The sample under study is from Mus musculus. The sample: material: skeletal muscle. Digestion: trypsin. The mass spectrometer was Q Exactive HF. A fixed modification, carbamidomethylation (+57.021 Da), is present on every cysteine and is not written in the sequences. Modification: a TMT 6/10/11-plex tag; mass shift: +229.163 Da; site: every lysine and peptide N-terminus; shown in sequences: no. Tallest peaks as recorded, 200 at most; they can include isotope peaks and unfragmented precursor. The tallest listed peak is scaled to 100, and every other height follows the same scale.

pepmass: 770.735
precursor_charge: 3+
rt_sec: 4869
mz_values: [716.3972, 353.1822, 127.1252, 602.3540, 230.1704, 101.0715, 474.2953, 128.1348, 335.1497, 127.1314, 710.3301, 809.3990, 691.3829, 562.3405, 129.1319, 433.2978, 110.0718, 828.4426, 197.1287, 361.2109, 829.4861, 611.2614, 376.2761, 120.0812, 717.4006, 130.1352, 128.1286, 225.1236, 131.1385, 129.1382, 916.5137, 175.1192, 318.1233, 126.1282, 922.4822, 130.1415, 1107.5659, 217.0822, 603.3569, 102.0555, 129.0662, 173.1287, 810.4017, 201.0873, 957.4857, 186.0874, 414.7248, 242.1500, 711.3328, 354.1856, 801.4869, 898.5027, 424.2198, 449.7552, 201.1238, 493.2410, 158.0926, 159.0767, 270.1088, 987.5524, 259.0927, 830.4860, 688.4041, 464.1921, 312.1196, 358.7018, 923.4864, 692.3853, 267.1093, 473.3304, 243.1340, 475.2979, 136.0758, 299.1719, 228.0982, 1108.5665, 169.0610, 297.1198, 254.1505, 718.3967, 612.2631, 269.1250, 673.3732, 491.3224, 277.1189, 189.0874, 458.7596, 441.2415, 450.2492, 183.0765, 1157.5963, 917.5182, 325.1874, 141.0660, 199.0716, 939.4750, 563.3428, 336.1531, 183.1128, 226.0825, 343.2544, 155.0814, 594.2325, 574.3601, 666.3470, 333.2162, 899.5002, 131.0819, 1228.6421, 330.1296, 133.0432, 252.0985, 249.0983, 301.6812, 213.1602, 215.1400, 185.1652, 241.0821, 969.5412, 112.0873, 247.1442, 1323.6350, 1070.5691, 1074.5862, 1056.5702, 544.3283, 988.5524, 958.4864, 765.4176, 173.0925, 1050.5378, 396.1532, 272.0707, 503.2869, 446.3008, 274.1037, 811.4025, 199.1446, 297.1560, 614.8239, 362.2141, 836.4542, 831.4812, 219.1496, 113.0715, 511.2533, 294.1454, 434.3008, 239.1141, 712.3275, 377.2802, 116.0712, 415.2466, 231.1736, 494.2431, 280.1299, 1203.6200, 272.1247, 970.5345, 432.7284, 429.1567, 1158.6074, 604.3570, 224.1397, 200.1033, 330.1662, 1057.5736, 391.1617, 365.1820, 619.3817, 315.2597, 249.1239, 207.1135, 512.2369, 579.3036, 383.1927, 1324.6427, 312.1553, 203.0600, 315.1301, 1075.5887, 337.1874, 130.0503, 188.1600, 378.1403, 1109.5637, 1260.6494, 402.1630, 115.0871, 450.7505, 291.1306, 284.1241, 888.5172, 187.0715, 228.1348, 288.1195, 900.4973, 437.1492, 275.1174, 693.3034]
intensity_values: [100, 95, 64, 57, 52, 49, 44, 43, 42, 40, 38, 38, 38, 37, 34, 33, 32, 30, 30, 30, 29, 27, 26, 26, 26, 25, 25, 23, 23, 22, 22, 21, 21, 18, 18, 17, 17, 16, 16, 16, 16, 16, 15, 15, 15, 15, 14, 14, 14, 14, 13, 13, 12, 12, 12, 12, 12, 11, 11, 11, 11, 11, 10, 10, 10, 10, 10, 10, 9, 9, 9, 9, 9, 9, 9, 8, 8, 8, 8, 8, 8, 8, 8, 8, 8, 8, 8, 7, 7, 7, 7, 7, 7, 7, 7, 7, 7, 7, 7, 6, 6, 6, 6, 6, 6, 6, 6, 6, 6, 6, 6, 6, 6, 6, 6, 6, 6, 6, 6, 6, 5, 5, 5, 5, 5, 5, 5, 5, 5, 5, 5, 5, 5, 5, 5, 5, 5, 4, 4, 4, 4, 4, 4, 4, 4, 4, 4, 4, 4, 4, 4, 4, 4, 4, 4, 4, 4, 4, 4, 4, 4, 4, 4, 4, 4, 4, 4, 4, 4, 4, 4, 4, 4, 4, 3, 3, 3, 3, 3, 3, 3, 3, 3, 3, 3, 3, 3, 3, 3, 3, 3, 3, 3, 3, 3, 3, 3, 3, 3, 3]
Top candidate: MLQNLSASEGQLVVFECR
Confidence: almost certain, 99%
Mods: only the fixed ones
Elemental formula: C96[13C]4H165N26[15N]O31S2
Theoretical neutral mass: 2309.1711 Da
Intensity explained: 55%
Backbone bonds with an ion: 17 of 17
Protein's organism: Mus musculus
Measured neutral mass: 2309.183 Da
Stretches of unproven order: none
What each peak is:
  101.0715 imm(Q)
  102.0555 imm(E)
  112.0873 imm(R-17)
  120.0812 imm(F)
  126.1282 reporter ion
  127.1252 reporter ion
  127.1314 reporter ion
  128.1286 reporter ion
  128.1348 reporter ion
  129.1319 reporter ion
  129.1382 reporter ion
  130.1352 reporter ion
  130.1415 reporter ion
  131.1385 reporter ion
  133.0432 imm(C(cam))
  158.0926 y1-17
  175.1192 y1
  230.1704 tag ion
  231.1736 tag ion isotope
  270.1088 int. ASE-18
  274.1037 int. SEG
  288.1195 int. ASE
  297.1198 int. EGQ-18
  299.1719 int. GQL
  315.1301 int. EGQ
  318.1233 y2-17
  333.2162 a1
  335.1497 y2
  336.1531 y2 isotope
  361.2109 b1
  362.2141 b1 isotope
  402.1630 int. SEGQ
  437.1492 int. FEC
  446.3008 a2
  464.1921 y3
  474.2953 b2
  475.2979 b2 isotope
  574.3601 a3
  594.2325 y4-17
  602.3540 b3
  603.3569 b3 isotope
  604.3570 b3 2nd isotope
  611.2614 y4
  612.2631 y4 isotope
  688.4041 a4
  693.3034 y5-17
  710.3301 y5
  711.3328 y5 isotope
  716.3972 b4
  717.4006 b4 isotope
  801.4869 a5
  809.3990 y6
  810.4017 y6 isotope
  811.4025 y6 2nd isotope
  829.4861 b5
  830.4860 b5 isotope
  888.5172 a6
  898.5027 b6-18
  899.5002 b6-18 isotope
  900.4973 b6-18 2nd isotope
  916.5137 b6
  917.5182 b6 isotope
  922.4822 y7
  923.4864 y7 isotope
  969.5412 b7-18
  987.5524 b7
  988.5524 b7 isotope
  1050.5378 y8
  1056.5702 b8-18
  1057.5736 b8-18 isotope
  1074.5862 b8
  1075.5887 b8 isotope
  1107.5659 y9
  1108.5665 y9 isotope
  1109.5637 y9 2nd isotope
  1203.6200 b9
  1260.6494 b10
  1323.6350 y11
  1324.6427 y11 isotope